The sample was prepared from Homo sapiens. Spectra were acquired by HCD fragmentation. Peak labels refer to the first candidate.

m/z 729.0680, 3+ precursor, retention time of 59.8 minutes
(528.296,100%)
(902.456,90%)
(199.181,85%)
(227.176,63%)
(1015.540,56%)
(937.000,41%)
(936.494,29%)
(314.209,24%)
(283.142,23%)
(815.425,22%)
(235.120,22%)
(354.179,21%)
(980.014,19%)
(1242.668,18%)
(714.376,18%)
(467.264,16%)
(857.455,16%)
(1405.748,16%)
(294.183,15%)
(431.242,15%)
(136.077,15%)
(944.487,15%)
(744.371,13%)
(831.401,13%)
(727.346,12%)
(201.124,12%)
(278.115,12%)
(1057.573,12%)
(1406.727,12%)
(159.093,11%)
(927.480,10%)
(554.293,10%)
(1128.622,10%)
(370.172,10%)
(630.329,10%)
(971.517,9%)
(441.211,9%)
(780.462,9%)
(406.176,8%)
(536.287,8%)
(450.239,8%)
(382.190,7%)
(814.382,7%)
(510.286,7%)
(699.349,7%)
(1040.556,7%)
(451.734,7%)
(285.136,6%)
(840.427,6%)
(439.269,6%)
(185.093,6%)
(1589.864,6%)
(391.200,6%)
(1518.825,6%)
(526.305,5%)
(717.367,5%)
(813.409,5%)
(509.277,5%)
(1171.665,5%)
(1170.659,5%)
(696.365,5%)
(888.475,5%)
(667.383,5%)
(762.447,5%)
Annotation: 294.183 is y2 +FK, 431.242 is y3 +H, 528.296 is y4 +P, 714.376 is y5 +W, 815.425 is y6 +T, 902.456 is y7 +S, 451.734 is y7²⁺, 1015.540 is y8 +I, 1128.622 is y9 +I, 1242.668 is y10 +N, 1518.825 is y12 +LY, 1589.864 is y13 +A, 936.494 is y16²⁺ +PGQ, 980.014 is y17²⁺ +S, 227.176 is b2 +IL, 314.209 is b3 +S, 667.383 is b7, 780.462 is b8 +L, 1057.573 is b10 +YN, 1170.659 is b11 +I, 510.286 is y4-H2O, 1040.556 is b10-NH3, 199.181 is a2, 185.093 is SP internal, 201.124 is LS internal, 235.120 is PH internal, 278.115 is YN internal, 283.142 is PGQ internal, 285.136 is HF internal, 354.179 is PGQA internal, 370.172 is SPGQ internal, 382.190 is PHF internal, 391.200 is LYN internal, 467.264 is PGQAL internal, 630.329 is PGQALY internal, 136.077 is imm. Y, 159.093 is imm. W, 937.000 is y16²⁺+i, 1171.665 is b11+i
Peptide: ILSPGQALYNIISTWPHFK
Estimated probability: 99%
PTMs: none
Elemental formula: C105H157N25O26
Error: +4.1 ppm
From protein: Peptidoglycan recognition protein 3 (PGLYRP3, Q96LB9)
Residues: 322-340
Precursor neutral mass: 2184.182 Da
Order not fixed by the main ion series: P4-Q6, F18-K19